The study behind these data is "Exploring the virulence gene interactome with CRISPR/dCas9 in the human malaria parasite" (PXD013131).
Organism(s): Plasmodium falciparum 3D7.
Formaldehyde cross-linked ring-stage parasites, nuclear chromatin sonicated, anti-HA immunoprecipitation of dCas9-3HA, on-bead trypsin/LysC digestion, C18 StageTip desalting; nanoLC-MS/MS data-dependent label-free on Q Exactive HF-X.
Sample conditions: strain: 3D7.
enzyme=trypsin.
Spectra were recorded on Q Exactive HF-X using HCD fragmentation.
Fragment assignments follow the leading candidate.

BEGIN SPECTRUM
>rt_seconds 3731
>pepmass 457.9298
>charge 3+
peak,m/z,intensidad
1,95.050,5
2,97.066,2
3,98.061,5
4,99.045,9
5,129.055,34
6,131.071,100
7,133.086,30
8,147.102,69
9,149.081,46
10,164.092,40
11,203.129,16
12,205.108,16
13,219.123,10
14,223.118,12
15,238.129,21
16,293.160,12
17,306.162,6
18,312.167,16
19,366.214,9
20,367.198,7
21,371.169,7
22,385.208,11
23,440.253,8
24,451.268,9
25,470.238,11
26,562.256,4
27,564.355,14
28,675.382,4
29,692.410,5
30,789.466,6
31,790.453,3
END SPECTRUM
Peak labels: 451.268 -> y3 +YIR; 564.355 -> y4 +L; 692.410 -> y5 +Q; 789.466 -> y6 +P; 371.169 -> b3 +NQQ; 470.238 -> b4 +V; 675.382 -> y5-NH3
Peptide call: NQQVLPQLYIR, 90%
Modified residues: none
Theoretical neutral mass: 1370.7670 Da
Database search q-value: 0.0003
Protein's organism: Plasmodium falciparum
Order not fixed by the main ion series: N1-Q3, Y9-R11